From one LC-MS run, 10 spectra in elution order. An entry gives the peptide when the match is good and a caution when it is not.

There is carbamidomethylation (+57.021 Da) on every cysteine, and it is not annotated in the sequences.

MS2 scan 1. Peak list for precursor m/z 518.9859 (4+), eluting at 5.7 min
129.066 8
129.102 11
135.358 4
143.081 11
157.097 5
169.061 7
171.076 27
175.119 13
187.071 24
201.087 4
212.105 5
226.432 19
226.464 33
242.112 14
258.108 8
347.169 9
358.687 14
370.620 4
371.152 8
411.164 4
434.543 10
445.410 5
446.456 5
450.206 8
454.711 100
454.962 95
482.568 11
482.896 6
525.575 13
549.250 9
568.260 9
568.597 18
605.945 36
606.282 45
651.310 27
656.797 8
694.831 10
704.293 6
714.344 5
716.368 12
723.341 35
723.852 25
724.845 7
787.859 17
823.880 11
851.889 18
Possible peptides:
1) EGAP(ox)GAEGSP(ox)GRDGSP(ox)GAKGDR, probability 0.75
Precursor neutral mass: 2071.914 Da
Fragment ions:
169.061 → b2-H2O
175.119 → y1
187.071 → b2
242.112 → internal GAP(ox)
258.108 → b3
347.169 → y3
358.687 → y7++
371.152 → b4
434.543 → y13+++
454.711 → y19++++
454.962 → y19++++ M+1
525.575 → y16+++
549.250 → y17+++
568.260 → y18+++
568.597 → y18+++ M+1
605.945 → y19+++
606.282 → y19+++ M+1
651.310 → y13++
694.831 → y14++
716.368 → y7
723.341 → y15++
787.859 → y16++
851.889 → y18++

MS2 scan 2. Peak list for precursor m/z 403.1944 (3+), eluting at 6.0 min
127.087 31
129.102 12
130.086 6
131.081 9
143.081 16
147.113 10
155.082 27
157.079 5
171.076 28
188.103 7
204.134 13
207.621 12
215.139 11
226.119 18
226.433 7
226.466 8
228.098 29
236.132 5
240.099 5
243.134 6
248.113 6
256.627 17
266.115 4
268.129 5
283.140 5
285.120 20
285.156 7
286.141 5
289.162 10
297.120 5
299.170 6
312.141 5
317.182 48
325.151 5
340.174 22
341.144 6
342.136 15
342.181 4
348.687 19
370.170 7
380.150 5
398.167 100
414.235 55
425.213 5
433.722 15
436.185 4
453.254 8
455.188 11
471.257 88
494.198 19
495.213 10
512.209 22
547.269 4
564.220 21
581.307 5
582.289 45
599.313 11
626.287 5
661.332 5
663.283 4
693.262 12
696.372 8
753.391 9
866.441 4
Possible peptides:
1) GGP(ox)GGP(ox)GPQGPP(ox)GK, probability 0.70
Precursor neutral mass: 1206.561 Da
Fragment ions:
127.087 → internal GP-CO
129.102 → y1-H2O
130.086 → y1-NH3
143.081 → internal GP(ox)-CO
147.113 → y1
155.082 → internal GP
171.076 → internal GP(ox)
204.134 → y2
207.621 → y4++
226.119 → internal PQ
228.098 → b3
236.132 → y5++
268.129 → internal P(ox)GP
283.140 → internal GPQ
285.120 → b4
299.170 → y3-H2O
317.182 → y3
325.151 → internal GP(ox)GP
340.174 → y7-NH3++
341.144 → internal P(ox)GGP(ox)
348.687 → y7++
398.167 → internal P(ox)GGP(ox)G
414.235 → y4
425.213 → y9-NH3++
433.722 → y9++
455.188 → b6
471.257 → y5
494.198 → b7-H2O
512.209 → b7
547.269 → y12++
582.289 → y6-NH3
599.313 → y6
696.372 → y7
753.391 → y8
866.441 → y9

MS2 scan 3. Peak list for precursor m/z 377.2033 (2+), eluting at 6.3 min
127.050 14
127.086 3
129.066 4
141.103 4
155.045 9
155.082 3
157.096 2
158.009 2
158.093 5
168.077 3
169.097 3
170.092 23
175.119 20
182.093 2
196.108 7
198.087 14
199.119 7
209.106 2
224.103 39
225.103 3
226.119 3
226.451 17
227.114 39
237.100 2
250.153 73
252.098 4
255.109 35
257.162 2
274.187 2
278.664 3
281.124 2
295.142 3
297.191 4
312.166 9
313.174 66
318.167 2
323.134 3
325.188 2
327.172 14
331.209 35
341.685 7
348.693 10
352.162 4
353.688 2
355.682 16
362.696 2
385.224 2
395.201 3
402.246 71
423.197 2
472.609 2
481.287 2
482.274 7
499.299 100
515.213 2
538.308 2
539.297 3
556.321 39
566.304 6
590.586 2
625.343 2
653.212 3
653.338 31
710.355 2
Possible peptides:
1) GAS(-h2o)GPAGVR, probability 0.90
Mods: dehydration on S3
Theoretical neutral mass: 752.3929 Da
Intensity explained: 80%
Taxon: Homo sapiens
Precursor neutral mass: 752.392 Da
Fragment ions:
127.050 → internal S(-h2o)G
127.086 → internal GP-CO
129.066 → b2
141.103 → internal PA-CO
155.082 → internal GP
157.096 → internal GV
158.093 → y1-NH3
169.097 → internal PA
170.092 → a3
175.119 → y1
198.087 → b3
224.103 → internal S(-h2o)GP
225.103 → internal S(-h2o)GP M+1
226.119 → internal GPA
227.114 → a4
237.100 → b4-H2O
250.153 → y5++
255.109 → b4
257.162 → y2-NH3
274.187 → y2
278.664 → y6++
295.142 → internal AS(-h2o)GP
313.174 → y7++
325.188 → internal PAGV
331.209 → y3
348.693 → y8++
352.162 → b5
395.201 → a6
402.246 → y4
423.197 → b6
482.274 → y5-NH3
499.299 → y5
539.297 → y6-NH3
556.321 → y6
625.343 → y7

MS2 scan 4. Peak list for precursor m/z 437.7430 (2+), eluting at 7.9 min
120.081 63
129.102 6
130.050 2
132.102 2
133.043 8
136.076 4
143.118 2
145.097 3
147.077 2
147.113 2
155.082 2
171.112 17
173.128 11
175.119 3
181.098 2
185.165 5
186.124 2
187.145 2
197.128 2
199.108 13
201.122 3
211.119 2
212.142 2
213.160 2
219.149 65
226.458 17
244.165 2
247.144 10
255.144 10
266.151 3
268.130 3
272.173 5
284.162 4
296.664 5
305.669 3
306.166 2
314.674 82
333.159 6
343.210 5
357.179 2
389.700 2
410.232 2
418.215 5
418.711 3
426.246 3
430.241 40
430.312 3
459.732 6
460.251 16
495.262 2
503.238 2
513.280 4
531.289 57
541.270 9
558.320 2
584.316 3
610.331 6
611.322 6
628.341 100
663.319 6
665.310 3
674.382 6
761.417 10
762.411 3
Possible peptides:
1) FVPTSAPR, probability 0.99
Mods: none
Theoretical neutral mass: 873.4709 Da
Intensity explained: 72%
Taxon: Homo sapiens
Precursor neutral mass: 873.471 Da
Specificity: one end was not made by the enzyme
Fragment ions:
120.081 → imm F
171.112 → internal PT-CO
175.119 → y1
181.098 → internal PT-H2O
197.128 → internal VP
199.108 → internal PT
219.149 → a2
247.144 → b2
255.144 → y2-NH3
266.151 → y5++
272.173 → y2
305.669 → y6-H2O++
314.674 → y6++
343.210 → y3
357.179 → internal PTSA
430.241 → y4
513.280 → y5-H2O
531.289 → y5
610.331 → y6-H2O
628.341 → y6

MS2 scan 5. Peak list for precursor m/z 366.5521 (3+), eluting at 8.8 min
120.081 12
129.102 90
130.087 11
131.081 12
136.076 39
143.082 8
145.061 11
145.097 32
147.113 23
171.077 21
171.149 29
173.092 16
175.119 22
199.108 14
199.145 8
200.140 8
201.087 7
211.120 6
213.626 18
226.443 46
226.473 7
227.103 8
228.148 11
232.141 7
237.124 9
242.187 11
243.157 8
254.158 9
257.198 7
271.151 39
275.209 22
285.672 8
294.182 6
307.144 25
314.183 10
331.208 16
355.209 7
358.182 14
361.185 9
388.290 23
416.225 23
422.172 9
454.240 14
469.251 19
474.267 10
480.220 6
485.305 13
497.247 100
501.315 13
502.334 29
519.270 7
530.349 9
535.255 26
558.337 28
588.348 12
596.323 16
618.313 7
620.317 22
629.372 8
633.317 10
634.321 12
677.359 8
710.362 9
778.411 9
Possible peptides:
1) (carb)-ARPEVNLKK, probability 0.55
Precursor neutral mass: 1096.634 Da
Fragment ions:
129.102 → y1-H2O
130.087 → y1-NH3
147.113 → y1
243.157 → a2
257.198 → y2-H2O
271.151 → b2
275.209 → y2
388.290 → y3
469.251 → a4
480.220 → b4-NH3
485.305 → y4-NH3
497.247 → b4
502.334 → y4
596.323 → b5
710.362 → b6

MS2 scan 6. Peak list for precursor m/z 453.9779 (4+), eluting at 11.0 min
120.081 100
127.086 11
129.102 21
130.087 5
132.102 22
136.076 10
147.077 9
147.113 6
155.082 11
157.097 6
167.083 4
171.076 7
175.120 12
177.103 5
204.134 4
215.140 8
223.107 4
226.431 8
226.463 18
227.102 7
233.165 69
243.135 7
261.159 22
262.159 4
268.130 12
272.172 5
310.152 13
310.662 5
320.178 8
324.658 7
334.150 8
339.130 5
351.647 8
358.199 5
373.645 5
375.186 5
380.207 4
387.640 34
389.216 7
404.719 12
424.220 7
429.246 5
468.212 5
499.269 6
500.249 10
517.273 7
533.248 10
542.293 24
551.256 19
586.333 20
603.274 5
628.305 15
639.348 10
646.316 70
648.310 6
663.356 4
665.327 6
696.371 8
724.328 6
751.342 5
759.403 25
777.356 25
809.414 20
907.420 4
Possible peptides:
1) VGPP(ox)GPSGNAGPP(ox)GPP(ox)GPAGK, probability 0.65
Precursor neutral mass: 1811.882 Da
Fragment ions:
129.102 → a2
130.087 → y1-NH3
147.113 → y1
157.097 → b2
204.134 → y2
320.178 → y7++
424.220 → b5
429.246 → y5
542.293 → y6
639.348 → y7
665.327 → b8
696.371 → y8
809.414 → y9
907.420 → b11

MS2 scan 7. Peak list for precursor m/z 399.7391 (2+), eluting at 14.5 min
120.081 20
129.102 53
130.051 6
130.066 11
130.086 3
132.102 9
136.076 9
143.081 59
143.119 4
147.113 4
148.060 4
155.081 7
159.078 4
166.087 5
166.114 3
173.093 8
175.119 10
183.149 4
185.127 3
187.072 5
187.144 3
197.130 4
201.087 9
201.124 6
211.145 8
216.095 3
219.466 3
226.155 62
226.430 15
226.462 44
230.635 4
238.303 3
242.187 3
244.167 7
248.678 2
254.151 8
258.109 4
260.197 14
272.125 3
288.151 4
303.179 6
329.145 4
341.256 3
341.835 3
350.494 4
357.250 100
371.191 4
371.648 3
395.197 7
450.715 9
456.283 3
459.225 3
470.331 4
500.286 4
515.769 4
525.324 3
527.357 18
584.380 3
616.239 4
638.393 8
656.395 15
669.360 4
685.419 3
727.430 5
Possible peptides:
1) AAEGIPKL, probability 0.99
Mods: none
Theoretical neutral mass: 797.4647 Da
Intensity explained: 38%
Taxon: Homo sapiens
Precursor neutral mass: 797.464 Da
Specificity: one end was not made by the enzyme
Fragment ions:
132.102 → y1
143.081 → b2
242.187 → y2-H2O
258.109 → internal AEG
260.197 → y2
272.125 → b3
329.145 → b4
357.250 → y3
371.191 → internal AEGI
470.331 → y4
527.357 → y5
638.393 → y6-H2O
656.395 → y6
727.430 → y7

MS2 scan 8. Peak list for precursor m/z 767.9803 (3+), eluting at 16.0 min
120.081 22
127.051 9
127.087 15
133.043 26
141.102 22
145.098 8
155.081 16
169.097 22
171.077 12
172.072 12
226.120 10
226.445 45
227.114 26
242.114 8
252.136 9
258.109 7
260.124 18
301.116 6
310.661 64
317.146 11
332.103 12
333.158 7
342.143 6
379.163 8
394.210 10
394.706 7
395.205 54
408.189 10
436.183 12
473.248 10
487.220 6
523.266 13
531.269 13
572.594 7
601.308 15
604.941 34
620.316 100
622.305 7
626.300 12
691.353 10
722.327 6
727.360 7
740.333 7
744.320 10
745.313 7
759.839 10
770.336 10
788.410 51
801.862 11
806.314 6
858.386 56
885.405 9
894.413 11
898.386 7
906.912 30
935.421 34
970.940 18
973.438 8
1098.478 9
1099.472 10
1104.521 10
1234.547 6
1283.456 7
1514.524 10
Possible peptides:
1) GNCFCYGHASECAPAPGAPAHA, probability 0.90
Mods: only the fixed ones
Theoretical neutral mass: 2300.9150 Da
Intensity explained: 42%
Taxon: Homo sapiens
Precursor neutral mass: 2300.919 Da
Specificity: one end was not made by the enzyme
Fragment ions:
120.081 → imm F
133.043 → imm C(cam)
172.072 → b2
226.120 → internal APG
227.114 → y2
310.661 → y7++
332.103 → b3
394.210 → internal PAPGA
394.706 → y9++
395.205 → y4
523.266 → y6
531.269 → internal PGAPAH
620.316 → y7
691.353 → y8
722.327 → y15++
788.410 → y9
1283.456 → b11
1514.524 → b13

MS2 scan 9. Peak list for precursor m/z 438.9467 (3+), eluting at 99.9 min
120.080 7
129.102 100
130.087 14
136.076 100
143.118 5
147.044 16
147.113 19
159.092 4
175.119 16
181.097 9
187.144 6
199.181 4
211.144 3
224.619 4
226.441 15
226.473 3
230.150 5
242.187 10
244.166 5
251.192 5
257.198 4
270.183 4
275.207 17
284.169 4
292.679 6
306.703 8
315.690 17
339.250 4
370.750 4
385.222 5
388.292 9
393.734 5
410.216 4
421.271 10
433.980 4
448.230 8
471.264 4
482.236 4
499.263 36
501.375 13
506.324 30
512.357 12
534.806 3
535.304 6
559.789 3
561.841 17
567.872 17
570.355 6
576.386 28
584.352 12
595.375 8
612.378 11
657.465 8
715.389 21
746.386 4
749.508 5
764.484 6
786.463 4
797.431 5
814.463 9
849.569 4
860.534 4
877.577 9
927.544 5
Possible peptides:
1) YQRPIGVLLKK, probability 0.99
Mods: none
Theoretical neutral mass: 1313.8183 Da
Intensity explained: 54%
Taxon: Homo sapiens
Precursor neutral mass: 1313.818 Da
Specificity: one end was not made by the enzyme
Fragment ions:
129.102 → y1-H2O
130.087 → y1-NH3
136.076 → imm Y
147.113 → y1
224.619 → b3++
251.192 → y4++
257.198 → y2-H2O
270.183 → internal IGV
275.207 → y2
388.292 → y3
448.230 → b3
501.375 → y4
512.357 → y9++
567.872 → y10-NH3++
576.386 → y10++
657.465 → y6
715.389 → b6
786.463 → a7
797.431 → b7-NH3
814.463 → b7
927.544 → b8

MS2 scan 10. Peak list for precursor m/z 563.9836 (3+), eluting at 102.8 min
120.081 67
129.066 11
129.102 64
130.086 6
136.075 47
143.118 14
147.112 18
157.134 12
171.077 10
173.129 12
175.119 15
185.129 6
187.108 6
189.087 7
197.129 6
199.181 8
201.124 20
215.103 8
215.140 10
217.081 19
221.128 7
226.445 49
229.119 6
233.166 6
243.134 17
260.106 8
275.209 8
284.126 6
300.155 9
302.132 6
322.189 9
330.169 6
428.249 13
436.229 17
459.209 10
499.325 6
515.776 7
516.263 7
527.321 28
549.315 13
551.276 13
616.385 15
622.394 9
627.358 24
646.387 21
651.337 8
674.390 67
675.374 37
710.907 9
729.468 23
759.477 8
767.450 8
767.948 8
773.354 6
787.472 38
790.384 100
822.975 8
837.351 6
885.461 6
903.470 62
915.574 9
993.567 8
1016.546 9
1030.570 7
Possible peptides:
1) KADIVFLLDGS(-h2o)INFR, probability 0.60
2) KADIVFLLD(-h2o)GSINFR, probability 0.30
Taxon: Homo sapiens
Precursor neutral mass: 1688.929 Da
Fragment ions, assuming the first:
120.081 → imm F
175.119 → y1
201.124 → internal DI-CO
229.119 → internal DI
300.155 → internal ADI
322.189 → y2
428.249 → b4
436.229 → y3
499.325 → a5
527.321 → b5
549.315 → y4
674.390 → b6
759.477 → a7
773.354 → y7-NH3
787.472 → b7
790.384 → y7
885.461 → y8-H2O
903.470 → y8
1016.546 → y9

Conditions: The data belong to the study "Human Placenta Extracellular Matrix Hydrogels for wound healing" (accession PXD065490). The sample originates from Homo sapiens. Conditions of this sample: material: decellularized placental extracellular matrix. Enzyme: trypsin. The measurements were made on Orbitrap Exploris 480.